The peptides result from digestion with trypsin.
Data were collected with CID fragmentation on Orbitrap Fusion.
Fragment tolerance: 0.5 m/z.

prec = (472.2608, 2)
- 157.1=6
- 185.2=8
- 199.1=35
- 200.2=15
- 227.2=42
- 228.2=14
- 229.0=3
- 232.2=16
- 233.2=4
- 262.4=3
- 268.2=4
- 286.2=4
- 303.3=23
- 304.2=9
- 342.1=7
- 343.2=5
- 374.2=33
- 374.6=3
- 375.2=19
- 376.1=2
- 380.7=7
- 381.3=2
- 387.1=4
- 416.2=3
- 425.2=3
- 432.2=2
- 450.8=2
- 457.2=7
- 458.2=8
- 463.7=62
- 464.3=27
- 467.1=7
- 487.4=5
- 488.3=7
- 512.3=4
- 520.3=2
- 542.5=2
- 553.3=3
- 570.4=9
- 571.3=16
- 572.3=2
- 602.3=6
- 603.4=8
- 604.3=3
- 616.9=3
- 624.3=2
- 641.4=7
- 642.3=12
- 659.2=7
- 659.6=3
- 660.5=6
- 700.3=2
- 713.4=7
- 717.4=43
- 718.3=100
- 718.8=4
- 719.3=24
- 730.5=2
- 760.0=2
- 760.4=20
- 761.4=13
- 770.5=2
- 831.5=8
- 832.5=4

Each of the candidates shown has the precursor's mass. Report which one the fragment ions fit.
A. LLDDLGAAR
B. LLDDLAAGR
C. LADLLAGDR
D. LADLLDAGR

Answer: B
In terms of matched b and y ions, the counts are 9 for A, 12 for B, 2 for C and 5 for D.

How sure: near certain
Ion assignments: 232.2 y2, 303.3 y3, 374.2 y4, 487.4 y5, 602.3 y6, 717.4 y7, 227.2 b2, 457.2 b4, 570.4 b5, 641.4 b6, 157.1 y1-H2O, 286.2 y3-NH3, 199.1 a2, 463.7 p-H2O^2